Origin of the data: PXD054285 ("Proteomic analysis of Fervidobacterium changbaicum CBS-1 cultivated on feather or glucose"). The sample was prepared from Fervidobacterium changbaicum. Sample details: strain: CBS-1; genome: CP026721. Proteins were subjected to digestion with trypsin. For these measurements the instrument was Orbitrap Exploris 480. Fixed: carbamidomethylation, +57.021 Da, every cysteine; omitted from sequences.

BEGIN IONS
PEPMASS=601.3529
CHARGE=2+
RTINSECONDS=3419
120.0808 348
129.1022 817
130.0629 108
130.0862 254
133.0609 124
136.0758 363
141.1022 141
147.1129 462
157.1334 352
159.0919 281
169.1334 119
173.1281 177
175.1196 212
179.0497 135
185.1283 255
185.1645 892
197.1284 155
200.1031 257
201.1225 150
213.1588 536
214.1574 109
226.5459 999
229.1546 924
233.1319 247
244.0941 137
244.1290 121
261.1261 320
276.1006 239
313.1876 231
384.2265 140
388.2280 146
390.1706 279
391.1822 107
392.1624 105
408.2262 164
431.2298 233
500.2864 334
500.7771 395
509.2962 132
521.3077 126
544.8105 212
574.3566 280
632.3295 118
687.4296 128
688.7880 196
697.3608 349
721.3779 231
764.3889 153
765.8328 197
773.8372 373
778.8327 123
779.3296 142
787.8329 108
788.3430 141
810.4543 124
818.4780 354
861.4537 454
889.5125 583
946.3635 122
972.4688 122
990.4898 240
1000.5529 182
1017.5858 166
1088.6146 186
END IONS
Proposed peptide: LAQAMIKEGLK
Chance of being right: 0.99
Competing matches: none
Molecular formula: C53H96N14O15S
Explained intensity: 32%
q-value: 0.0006
Measured neutral mass: 1200.691 Da
Peptide ends: one end was not made by the enzyme
Residues the ladder does not order: K7-L10
Fragment assignments: 129.1022 y1-H2O | 130.0862 y1-NH3 | 147.1129 y1 | 157.1334 a2 | 185.1283 b2 | 313.1876 b3 | 384.2265 b4 | 500.2864 y9-H2O^2 | 500.7771 y9-NH3^2 | 509.2962 y9^2 | 544.8105 y10^2 | 574.3566 y5 | 687.4296 y6 | 818.4780 y7 | 889.5125 y8 | 1000.5529 y9-NH3 | 1017.5858 y9 | 1088.6146 y10